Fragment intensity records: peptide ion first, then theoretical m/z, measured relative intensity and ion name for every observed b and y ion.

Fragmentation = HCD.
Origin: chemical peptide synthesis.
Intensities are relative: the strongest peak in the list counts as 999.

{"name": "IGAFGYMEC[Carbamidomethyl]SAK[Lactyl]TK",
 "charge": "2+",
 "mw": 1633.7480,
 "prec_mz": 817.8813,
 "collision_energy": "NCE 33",
 "ms2": [[147.113, 530, "y1"], [171.113, 999, "b2"], [242.150, 804, "b3"], [248.160, 185, "y2"], [389.218, 895, "b4"], [448.277, 312, "y3"], [606.346, 318, "y5"]]}

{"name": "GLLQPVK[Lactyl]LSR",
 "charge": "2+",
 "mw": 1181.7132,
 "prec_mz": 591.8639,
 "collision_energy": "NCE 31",
 "ms2": [[171.113, 214, "b2"], [175.119, 145, "y1"], [262.151, 72, "y2"], [284.197, 172, "b3"], [337.713, 4, "y5++"], [386.240, 151, "y6++"], [412.255, 20, "b4"], [450.269, 1, "y7++"], [509.308, 1, "b5"], [608.377, 1, "b6"], [674.420, 30, "y5"], [771.472, 999, "y6"], [808.493, 2, "b7"], [899.531, 116, "y7"], [1012.615, 32, "y8"]]}

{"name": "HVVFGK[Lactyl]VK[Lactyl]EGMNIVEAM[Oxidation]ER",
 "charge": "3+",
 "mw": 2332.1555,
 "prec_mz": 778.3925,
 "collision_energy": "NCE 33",
 "ms2": [[175.119, 402, "y1"], [237.135, 409, "b2"], [304.162, 146, "y2"], [336.203, 298, "b3"], [370.708, 68, "b6++"], [451.197, 75, "y3"], [483.271, 171, "b4"], [520.300, 73, "b8++"], [522.234, 147, "y4"], [540.293, 107, "b5"], [584.822, 42, "b9++"], [613.332, 114, "b10++"], [651.277, 417, "y5"], [740.409, 886, "b6"], [750.345, 672, "y6"], [792.416, 80, "b13++"], [839.477, 999, "b7"], [863.429, 143, "y7"], [977.472, 222, "y8"], [1039.594, 322, "b8"], [1108.513, 93, "y9"], [1165.534, 392, "y10"], [1168.636, 233, "b9"], [1225.658, 270, "b10"], [1294.577, 293, "y11"], [1356.698, 90, "b11"], [1470.741, 110, "b12"], [1494.693, 93, "y12"]]}

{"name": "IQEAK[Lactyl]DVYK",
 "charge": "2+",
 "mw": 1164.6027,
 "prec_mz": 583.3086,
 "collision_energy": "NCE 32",
 "ms2": [[147.113, 369, "y1"], [242.150, 690, "b2"], [310.176, 225, "y2"], [371.193, 99, "b3"], [398.216, 132, "y6++"], [409.245, 171, "y3"], [524.271, 157, "y4"], [724.388, 264, "y5"], [795.425, 617, "y6"], [856.441, 34, "b7"], [924.467, 999, "y7"], [1052.526, 175, "y8"]]}

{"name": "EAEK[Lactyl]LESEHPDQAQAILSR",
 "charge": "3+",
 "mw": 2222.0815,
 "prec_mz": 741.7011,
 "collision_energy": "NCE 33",
 "ms2": [[175.119, 105, "y1"], [201.087, 129, "b2"], [262.151, 28, "y2"], [375.235, 99, "y3"], [488.319, 54, "y4"], [530.246, 23, "b4"], [549.799, 73, "y10++"], [559.356, 102, "y5"], [618.328, 147, "y11++"], [682.849, 16, "y12++"], [687.415, 109, "y6"], [726.365, 268, "y13++"], [758.452, 118, "y7"], [772.372, 18, "b6"], [790.887, 390, "y14++"], [847.429, 503, "y15++"], [886.510, 136, "y8"], [947.487, 130, "y16++"], [1001.537, 75, "y9"], [1012.008, 88, "y17++"], [1098.590, 999, "y10"], [1235.649, 72, "y11"], [1364.692, 24, "y12"], [1451.724, 26, "y13"]]}

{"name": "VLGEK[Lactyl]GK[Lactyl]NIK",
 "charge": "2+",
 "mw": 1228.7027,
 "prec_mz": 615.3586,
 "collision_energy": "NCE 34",
 "ms2": [[147.113, 93, "y1"], [213.160, 208, "b2"], [260.197, 45, "y2"], [270.181, 111, "b3"], [374.240, 126, "y3"], [399.224, 20, "b4"], [416.250, 109, "y6++"], [480.772, 12, "y7++"], [485.764, 4, "b8++"], [509.282, 47, "y8++"], [565.824, 98, "y9++"], [574.356, 57, "y4"], [599.340, 4, "b5"], [631.377, 437, "y5"], [831.493, 321, "y6"], [960.536, 77, "y7"], [970.520, 5, "b8"], [1017.557, 999, "y8"], [1083.604, 5, "b9"], [1130.642, 80, "y9"]]}

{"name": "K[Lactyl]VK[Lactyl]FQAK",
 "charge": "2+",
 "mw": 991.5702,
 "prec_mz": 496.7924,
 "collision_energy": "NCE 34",
 "ms2": [[147.113, 235, "y1"], [218.150, 258, "y2"], [300.192, 200, "b2"], [346.208, 152, "y3"], [396.734, 21, "y6++"], [493.277, 360, "y4"], [500.308, 232, "b3"], [647.376, 37, "b4"], [693.393, 999, "y5"], [775.435, 41, "b5"], [792.461, 380, "y6"], [846.472, 17, "b6"]]}